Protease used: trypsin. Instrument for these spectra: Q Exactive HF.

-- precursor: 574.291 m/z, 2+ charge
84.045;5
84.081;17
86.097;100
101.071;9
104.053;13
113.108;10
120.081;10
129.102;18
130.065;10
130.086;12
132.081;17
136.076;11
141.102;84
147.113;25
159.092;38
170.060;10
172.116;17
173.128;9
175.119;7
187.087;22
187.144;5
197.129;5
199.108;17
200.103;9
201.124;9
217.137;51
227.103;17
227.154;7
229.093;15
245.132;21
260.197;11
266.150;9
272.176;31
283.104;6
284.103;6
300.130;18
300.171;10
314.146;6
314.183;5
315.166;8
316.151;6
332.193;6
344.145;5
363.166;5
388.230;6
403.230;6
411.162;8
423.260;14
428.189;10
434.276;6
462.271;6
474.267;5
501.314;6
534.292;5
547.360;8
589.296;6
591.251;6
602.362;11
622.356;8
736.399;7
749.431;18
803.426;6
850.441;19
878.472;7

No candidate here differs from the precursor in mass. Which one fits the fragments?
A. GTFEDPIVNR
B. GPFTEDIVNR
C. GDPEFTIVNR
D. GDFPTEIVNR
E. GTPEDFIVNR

GDPEFTIVNR, choice C.

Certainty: 99%
Labelled peaks: 175.119 -> y1 +R, 388.230 -> y3 +VN, 501.314 -> y4 +I, 602.362 -> y5 +T, 749.431 -> y6 +F, 878.472 -> y7 +E, 84.045 -> immonium E-H2O, 86.097 -> immonium L/I, 120.081 -> immonium F